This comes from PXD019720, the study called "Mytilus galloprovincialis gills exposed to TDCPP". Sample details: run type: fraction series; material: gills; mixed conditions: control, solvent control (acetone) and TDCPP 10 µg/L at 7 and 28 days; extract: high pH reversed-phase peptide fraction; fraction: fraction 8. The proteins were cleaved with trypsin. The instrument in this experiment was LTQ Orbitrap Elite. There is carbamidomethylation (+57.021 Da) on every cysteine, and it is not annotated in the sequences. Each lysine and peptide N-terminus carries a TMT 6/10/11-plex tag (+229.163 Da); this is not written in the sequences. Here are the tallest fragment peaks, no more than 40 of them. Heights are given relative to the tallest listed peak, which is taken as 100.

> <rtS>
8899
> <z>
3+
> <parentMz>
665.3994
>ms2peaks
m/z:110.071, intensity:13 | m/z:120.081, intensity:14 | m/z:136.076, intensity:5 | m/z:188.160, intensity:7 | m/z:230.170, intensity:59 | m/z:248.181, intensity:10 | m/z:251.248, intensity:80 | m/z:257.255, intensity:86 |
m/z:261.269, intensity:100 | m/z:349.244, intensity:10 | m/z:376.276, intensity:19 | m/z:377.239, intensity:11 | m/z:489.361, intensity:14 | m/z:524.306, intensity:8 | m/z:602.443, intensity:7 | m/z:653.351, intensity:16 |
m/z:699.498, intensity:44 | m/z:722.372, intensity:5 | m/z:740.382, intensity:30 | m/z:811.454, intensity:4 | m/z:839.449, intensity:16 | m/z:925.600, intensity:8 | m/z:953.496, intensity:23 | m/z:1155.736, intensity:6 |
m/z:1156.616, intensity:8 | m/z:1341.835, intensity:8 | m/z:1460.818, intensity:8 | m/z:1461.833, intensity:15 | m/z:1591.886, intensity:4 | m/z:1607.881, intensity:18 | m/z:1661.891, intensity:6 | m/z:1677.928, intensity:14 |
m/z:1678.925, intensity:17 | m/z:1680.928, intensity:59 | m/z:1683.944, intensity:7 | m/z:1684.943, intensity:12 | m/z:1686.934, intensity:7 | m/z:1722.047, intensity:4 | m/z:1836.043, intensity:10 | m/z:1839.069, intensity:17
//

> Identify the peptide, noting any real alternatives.
FFESVNVSRPLLK (prob. 0.99)

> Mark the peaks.
376.276  y1
489.361  y2
602.443  y3
699.498  y4
1155.736  y8
1341.835  y10
377.239  b1
524.306  b2
653.351  b3
740.382  b4
839.449  b5
953.496  b6
925.600  y6-NH3
722.372  b4-H2O
349.244  a1
811.454  a5
120.081  imm F
230.170  cleaved tag